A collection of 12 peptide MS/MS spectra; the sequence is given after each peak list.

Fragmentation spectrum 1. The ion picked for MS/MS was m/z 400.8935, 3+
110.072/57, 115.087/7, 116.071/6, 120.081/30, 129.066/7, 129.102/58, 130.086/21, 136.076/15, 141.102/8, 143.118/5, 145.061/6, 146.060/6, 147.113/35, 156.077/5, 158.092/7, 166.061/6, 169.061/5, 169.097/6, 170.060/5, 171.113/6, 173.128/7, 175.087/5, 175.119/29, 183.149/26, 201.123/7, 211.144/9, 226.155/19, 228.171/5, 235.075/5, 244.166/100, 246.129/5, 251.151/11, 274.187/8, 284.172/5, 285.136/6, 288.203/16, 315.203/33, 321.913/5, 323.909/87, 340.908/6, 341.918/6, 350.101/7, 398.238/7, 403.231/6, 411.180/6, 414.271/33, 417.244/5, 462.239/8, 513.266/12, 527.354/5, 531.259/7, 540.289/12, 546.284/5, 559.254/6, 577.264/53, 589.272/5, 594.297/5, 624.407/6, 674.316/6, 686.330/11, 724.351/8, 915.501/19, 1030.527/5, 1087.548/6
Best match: KVSM(ox)DPIVAPK [secure, 99%]
PTMs: oxidation on M4
Monoisotopic mass: 1199.6584 Da
Precursor error: +0.2 ppm
Assignments: 244.17 (y2); 129.10 (y1-18); 577.26 (b5); 147.11 (y1); 315.20 (b3); 414.27 (y4); 130.09 (y1-17); 226.16 (y2-18); 513.27 (b5-64); 211.14 (b2-17); 462.24 (b4); 350.10 (internal-SM(ox)D); 398.24 (b4-64); 674.32 (b6); 624.41 (y6); 559.25 (b5-18); 527.35 (y5); 228.17 (b2)

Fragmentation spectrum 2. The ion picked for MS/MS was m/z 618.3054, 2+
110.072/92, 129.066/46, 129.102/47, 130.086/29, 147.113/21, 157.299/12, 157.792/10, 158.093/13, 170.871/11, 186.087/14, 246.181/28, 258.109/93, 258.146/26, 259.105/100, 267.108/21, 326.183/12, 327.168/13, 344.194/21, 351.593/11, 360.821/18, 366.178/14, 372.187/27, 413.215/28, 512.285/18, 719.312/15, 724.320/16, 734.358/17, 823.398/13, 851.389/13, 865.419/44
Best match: AGEISHEVHEK [secure, 99%]
PTMs: none
Monoisotopic mass: 1234.5942 Da
Precursor error: +1.6 ppm
Assignments: 258.11 (b3); 110.07 (immonium H); 129.10 (y1-18); 129.07 (b2); 865.42 (y7); 130.09 (y1-17); 413.22 (y3); 258.15 (y2-18); 267.11 (internal-HE); 147.11 (y1); 512.29 (y4); 724.32 (b7); 366.18 (internal-HEV); 823.40 (b8)

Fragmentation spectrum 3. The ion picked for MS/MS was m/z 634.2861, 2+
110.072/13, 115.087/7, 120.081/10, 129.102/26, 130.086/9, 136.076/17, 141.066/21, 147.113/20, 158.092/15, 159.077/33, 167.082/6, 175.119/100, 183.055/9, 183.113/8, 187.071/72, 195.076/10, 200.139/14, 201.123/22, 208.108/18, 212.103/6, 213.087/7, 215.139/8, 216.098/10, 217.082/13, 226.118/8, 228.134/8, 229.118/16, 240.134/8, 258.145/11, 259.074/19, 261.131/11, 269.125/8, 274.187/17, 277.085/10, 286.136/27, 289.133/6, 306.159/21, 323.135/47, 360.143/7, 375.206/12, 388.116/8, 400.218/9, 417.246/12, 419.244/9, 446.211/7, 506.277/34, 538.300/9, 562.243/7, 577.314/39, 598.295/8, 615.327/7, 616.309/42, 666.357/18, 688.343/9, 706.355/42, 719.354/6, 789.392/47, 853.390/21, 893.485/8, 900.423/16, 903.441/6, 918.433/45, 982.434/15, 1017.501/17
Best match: GEVEM(ox)EASIMR [secure, 99%]
PTMs: oxidation on M5
Monoisotopic mass: 1266.5584 Da
Precursor error: -0.6 ppm
Assignments: 175.12 (y1); 187.07 (b2); 789.39 (y7-64); 918.43 (y8-64); 706.36 (y6); 577.31 (y5); 506.28 (y4); 159.08 (a2); 286.14 (b3); 853.39 (y7); 306.16 (y2); 1017.50 (y9-64); 158.09 (y1-17); 982.43 (y8); 258.15 (a3); 688.34 (y6-18); 419.24 (y3); 289.13 (y2-17)

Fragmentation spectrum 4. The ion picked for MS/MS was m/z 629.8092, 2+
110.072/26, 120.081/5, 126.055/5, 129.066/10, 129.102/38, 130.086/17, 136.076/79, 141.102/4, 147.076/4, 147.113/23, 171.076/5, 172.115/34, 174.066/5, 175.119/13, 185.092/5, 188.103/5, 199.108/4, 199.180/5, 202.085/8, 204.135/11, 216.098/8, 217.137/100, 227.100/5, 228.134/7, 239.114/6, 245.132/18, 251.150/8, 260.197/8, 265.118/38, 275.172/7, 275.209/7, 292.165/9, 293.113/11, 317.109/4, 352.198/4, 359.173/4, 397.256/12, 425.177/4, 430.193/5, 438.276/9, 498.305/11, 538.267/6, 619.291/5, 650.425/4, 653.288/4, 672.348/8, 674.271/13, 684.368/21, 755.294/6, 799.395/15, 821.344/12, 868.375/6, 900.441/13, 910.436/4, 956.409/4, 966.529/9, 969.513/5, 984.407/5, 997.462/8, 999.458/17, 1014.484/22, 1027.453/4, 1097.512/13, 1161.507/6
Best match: MLNTDGETHLK [secure, 99%]
PTMs: none
Monoisotopic mass: 1257.6023 Da
Precursor error: +1.2 ppm
Assignments: 217.14 (a2); 129.10 (y1-18); 110.07 (immonium H); 147.11 (y1); 1014.48 (y9); 684.37 (y6); 245.13 (b2); 130.09 (y1-17); 799.40 (y7); 900.44 (y8); 397.26 (y3); 498.31 (y4); 260.20 (y2); 997.46 (y9-17); 359.17 (b3); 352.20 (internal-THL); 425.18 (internal-GETH)

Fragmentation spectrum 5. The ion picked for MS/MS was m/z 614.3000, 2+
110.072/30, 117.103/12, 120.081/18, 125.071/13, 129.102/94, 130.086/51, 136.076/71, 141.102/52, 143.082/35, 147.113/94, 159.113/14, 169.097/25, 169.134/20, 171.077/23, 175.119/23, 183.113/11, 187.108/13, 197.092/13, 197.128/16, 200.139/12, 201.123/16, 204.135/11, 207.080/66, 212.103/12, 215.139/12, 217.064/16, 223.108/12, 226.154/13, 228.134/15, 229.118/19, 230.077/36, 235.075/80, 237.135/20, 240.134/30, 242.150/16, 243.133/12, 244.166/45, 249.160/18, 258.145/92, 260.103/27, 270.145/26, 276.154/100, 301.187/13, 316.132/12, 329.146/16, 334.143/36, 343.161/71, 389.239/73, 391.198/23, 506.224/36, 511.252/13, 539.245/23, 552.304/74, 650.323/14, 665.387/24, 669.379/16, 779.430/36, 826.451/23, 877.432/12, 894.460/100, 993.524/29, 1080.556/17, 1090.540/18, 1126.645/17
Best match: M(ox)SVDNLYIEK [secure, 99%]
PTMs: oxidation on M1
Monoisotopic mass: 1226.5853 Da
Precursor error: +0.1 ppm
Assignments: 894.46 (y7); 276.15 (y2); 129.10 (y1-18); 147.11 (y1); 258.15 (y2-18); 235.08 (b2); 552.30 (y4); 389.24 (y3); 136.08 (immonium Y); 343.16 (internal-DNL); 207.08 (a2); 130.09 (y1-17); 230.08 (internal-DN); 779.43 (y6); 334.14 (b3); 506.22 (internal-DNLY); 993.52 (y8); 270.15 (b3-64); 169.10 (internal-SV-18); 665.39 (y5); 391.20 (internal-NLY); 171.08 (b2-64); 1080.56 (y9); 217.06 (b2-18); 329.15 (internal-VDN); 228.13 (internal-NL); 159.11 (internal-SV-28); 187.11 (internal-SV); 243.13 (internal-IE); 316.13 (b3-18); 877.43 (y7-17); 200.14 (internal-NL-28); 215.14 (internal-IE-28)

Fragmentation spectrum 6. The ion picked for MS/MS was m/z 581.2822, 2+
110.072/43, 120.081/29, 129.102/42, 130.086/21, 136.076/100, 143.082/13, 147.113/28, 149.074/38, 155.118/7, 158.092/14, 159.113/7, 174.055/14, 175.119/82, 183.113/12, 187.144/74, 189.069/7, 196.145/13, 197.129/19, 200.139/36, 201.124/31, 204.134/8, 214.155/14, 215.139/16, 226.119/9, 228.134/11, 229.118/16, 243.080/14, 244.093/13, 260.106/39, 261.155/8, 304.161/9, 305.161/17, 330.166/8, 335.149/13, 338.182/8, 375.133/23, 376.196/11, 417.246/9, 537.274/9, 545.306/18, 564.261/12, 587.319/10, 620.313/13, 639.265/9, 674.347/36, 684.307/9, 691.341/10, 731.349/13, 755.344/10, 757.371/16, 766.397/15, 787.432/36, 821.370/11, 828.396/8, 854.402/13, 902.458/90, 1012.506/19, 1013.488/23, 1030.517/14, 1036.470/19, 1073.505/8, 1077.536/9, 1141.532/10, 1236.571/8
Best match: MQDIEQIER [secure, 99%]
PTMs: none
Monoisotopic mass: 1160.5496 Da
Precursor error: +0.2 ppm
Assignments: 902.46 (y7); 175.12 (y1); 260.11 (b2); 787.43 (y6); 674.35 (y5); 1013.49 (y8-17); 375.13 (b3); 1012.51 (y8-18); 545.31 (y4); 243.08 (b2-17); 158.09 (y1-17); 1030.52 (y8); 417.25 (y3); 304.16 (y2)

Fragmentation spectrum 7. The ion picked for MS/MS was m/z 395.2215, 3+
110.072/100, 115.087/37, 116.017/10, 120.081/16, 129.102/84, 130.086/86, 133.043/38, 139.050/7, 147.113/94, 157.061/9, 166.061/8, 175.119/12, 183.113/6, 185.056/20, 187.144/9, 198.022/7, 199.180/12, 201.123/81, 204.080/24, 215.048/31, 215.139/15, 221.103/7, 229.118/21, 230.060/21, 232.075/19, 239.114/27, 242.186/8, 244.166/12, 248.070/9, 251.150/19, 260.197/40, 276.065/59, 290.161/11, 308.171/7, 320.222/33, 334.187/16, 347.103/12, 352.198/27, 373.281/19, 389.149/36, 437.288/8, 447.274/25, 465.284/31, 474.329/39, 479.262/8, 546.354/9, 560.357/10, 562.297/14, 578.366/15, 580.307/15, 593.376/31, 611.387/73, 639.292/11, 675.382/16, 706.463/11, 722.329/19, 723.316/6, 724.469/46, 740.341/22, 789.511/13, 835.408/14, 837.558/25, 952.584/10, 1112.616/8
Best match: AC(cam)DLLHTLLK [secure, 99%]
PTMs: carbamidomethylation on C2
Monoisotopic mass: 1182.6431 Da
Precursor error: -0.3 ppm
Assignments: 110.07 (immonium H); 147.11 (y1); 130.09 (y1-17); 129.10 (y1-18); 201.12 (internal-DL-28); 611.39 (y5); 276.07 (internal-C(cam)D); 724.47 (y6); 260.20 (y2); 474.33 (y4); 133.04 (immonium C(cam)); 389.15 (internal-C(cam)DL); 465.28 (internal-LLHT); 593.38 (y5-18); 352.20 (internal-LHT); 239.11 (internal-HT); 837.56 (y7); 204.08 (a2); 229.12 (internal-DL); 373.28 (y3); 251.15 (internal-LH); 232.08 (b2); 334.19 (internal-LHT-18); 215.14 (internal-TL); 347.10 (b3); 706.46 (y6-18); 952.58 (y8); 248.07 (internal-C(cam)D-28); 187.14 (y3(2+)); 479.26 (internal-DLLH); 242.19 (y2-18); 1112.62 (y9); 221.10 (internal-HT-18)

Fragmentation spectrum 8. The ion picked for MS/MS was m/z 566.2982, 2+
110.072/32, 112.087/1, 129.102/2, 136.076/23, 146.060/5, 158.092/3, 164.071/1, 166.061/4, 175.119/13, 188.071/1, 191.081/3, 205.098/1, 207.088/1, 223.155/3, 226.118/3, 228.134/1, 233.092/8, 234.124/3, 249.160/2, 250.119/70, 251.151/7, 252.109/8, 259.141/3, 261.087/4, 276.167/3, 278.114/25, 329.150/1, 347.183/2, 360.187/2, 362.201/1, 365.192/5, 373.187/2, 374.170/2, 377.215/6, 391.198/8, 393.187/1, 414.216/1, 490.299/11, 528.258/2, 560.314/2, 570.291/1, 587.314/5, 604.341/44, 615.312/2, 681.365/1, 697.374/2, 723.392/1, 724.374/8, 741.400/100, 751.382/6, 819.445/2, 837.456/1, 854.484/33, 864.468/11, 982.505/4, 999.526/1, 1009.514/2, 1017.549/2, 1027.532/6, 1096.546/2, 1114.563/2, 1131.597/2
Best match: NYIHNLTTR [secure, 99%]
PTMs: none
Monoisotopic mass: 1130.5833 Da
Precursor error: -1.2 ppm
Assignments: 741.40 (y6); 250.12 (a2); 604.34 (y5); 854.48 (y7); 110.07 (immonium H); 278.11 (b2); 136.08 (immonium Y); 175.12 (y1); 490.30 (y4); 724.37 (y6-17); 252.11 (internal-HN); 391.20 (b3); 251.15 (internal-IH); 377.22 (y3); 365.19 (internal-IHN); 587.31 (y5-17); 261.09 (b2-17); 259.14 (y2-17); 276.17 (y2); 158.09 (y1-17); 223.16 (internal-IH-28); 1131.60 (prec); 373.19 (b3-18); 360.19 (y3-17); 528.26 (b4); 374.17 (b3-17); 1017.55 (y8); 723.39 (y6-18); 228.13 (internal-NL); 112.09 (immonium R-17); 414.22 (internal-YIH); 362.20 (y6-18(2+)); 837.46 (y7-17)

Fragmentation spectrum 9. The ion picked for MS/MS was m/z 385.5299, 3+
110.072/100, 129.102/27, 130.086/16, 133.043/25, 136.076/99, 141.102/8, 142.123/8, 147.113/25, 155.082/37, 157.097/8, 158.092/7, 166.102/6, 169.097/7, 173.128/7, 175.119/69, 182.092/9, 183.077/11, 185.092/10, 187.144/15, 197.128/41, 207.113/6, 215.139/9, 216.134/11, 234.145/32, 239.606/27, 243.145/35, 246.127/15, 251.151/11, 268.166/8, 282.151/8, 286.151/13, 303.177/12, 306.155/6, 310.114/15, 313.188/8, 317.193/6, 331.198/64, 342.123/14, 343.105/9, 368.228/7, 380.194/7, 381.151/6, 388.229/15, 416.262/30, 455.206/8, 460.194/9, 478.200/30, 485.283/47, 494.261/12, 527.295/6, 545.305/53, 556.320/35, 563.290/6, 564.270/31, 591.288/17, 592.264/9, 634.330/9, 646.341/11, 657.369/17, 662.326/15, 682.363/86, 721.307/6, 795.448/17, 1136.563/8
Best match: QAC(cam)LHELQR [secure, 99%]
PTMs: carbamidomethylation on C3
Monoisotopic mass: 1153.5662 Da
Precursor error: +1.4 ppm
Assignments: 110.07 (immonium H); 682.36 (y5); 175.12 (y1); 545.31 (y4); 416.26 (y3); 133.04 (immonium C(cam)); 795.45 (y6); 342.12 (b3-18); 286.15 (y2-17); 303.18 (y2); 183.08 (b2-17); 343.11 (b3-17); 182.09 (b2-18); 592.26 (b5-18); 455.21 (b4-18); 158.09 (y1-17); 380.19 (internal-LHE); 721.31 (b6-18); 527.30 (y4-18)

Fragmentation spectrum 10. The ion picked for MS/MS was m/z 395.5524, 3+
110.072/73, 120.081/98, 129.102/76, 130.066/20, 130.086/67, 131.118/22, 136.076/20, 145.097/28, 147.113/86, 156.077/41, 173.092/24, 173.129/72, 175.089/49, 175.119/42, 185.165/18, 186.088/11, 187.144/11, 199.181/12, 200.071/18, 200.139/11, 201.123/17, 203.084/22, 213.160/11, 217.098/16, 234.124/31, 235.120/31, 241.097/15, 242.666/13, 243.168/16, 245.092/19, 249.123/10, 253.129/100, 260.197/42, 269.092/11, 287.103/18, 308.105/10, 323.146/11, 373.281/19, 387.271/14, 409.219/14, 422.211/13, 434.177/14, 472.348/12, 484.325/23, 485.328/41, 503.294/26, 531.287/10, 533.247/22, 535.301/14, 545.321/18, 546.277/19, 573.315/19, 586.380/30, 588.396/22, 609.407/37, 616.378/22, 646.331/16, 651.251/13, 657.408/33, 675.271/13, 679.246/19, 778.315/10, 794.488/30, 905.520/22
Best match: NFEGQHVLIK [secure, 99%]
PTMs: none
Monoisotopic mass: 1183.6350 Da
Precursor error: +0.3 ppm
Assignments: 120.08 (immonium F); 147.11 (y1); 129.10 (y1-18); 110.07 (immonium H); 130.09 (y1-17); 260.20 (y2); 609.41 (y5); 234.12 (a2); 794.49 (y7); 905.52 (y8-18); 373.28 (y3); 245.09 (b2-17); 243.17 (y2-17); 472.35 (y4); 323.15 (internal-GQH); 187.14 (y3(2+))

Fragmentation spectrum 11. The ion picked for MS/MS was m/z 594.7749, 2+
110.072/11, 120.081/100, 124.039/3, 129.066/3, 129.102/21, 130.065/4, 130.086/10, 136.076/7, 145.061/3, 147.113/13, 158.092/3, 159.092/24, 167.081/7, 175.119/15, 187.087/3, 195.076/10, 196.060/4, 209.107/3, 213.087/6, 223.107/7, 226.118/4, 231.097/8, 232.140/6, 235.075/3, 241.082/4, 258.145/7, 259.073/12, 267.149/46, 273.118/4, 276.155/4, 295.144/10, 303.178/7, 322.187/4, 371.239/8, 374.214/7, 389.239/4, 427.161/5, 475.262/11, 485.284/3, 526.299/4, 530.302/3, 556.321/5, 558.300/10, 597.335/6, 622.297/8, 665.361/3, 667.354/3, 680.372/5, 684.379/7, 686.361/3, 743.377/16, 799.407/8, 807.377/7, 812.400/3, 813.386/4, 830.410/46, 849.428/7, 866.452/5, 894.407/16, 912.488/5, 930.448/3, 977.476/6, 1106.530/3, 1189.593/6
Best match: FFSGQM(ox)TAAGR [secure, 99%]
PTMs: oxidation on M6
Monoisotopic mass: 1187.5393 Da
Precursor error: -3.4 ppm
Assignments: 120.08 (immonium F); 830.41 (y9-64); 267.15 (a2); 894.41 (y9); 743.38 (y8-64); 175.12 (y1); 475.26 (y5); 295.14 (b2); 558.30 (y6-64); 622.30 (y6); 374.21 (y4); 303.18 (y3); 807.38 (y8); 232.14 (y2); 977.48 (y10-64); 273.12 (internal-SGQ); 686.36 (y7-64); 158.09 (y1-17)

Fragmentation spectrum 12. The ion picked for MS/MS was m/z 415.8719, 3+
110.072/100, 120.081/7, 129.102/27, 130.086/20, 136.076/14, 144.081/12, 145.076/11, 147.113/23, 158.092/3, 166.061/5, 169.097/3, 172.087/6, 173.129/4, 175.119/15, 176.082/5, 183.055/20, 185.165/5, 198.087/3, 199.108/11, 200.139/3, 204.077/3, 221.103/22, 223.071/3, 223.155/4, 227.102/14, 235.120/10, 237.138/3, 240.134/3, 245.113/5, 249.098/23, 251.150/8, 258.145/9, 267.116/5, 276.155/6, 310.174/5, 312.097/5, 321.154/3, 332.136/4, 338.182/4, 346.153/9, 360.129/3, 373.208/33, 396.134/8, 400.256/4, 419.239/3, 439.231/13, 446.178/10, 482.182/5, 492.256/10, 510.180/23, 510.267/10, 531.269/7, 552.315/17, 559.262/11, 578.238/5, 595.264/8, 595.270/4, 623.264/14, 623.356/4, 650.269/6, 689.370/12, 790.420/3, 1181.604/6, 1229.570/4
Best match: (pyro)-QHM(ox)NILHPEK [secure, 99%]
PTMs: cyclisation to pyroglutamate on the N-terminus and oxidation on M3
Monoisotopic mass: 1244.5972 Da
Precursor error: -2.7 ppm
Assignments: 110.07 (immonium H); 373.21 (y3); 129.10 (y1-18); 510.18 (b4); 147.11 (y1); 249.10 (b2); 221.10 (a2); 130.09 (y1-17); 623.26 (b5); 227.10 (internal-PE); 199.11 (internal-PE-28); 559.26 (b5-64); 492.26 (y4-18); 235.12 (internal-HP); 510.27 (y4); 446.18 (b4-64); 258.15 (y2-18); 595.26 (a5); 396.13 (b3); 251.15 (internal-LH); 276.16 (y2); 482.18 (a4); 623.36 (y5); 332.14 (b3-64); 223.16 (internal-LH-28)

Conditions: Species listed for the study: Spodoptera frugiperda and Trichoplusia ni. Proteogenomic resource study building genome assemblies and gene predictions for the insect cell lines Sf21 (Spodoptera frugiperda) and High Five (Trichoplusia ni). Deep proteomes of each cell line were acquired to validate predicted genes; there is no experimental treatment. Cleavage enzyme: trypsin. These are deconvoluted peaks, so an ion of higher charge, the precursor included, can appear at its 1+ m/z.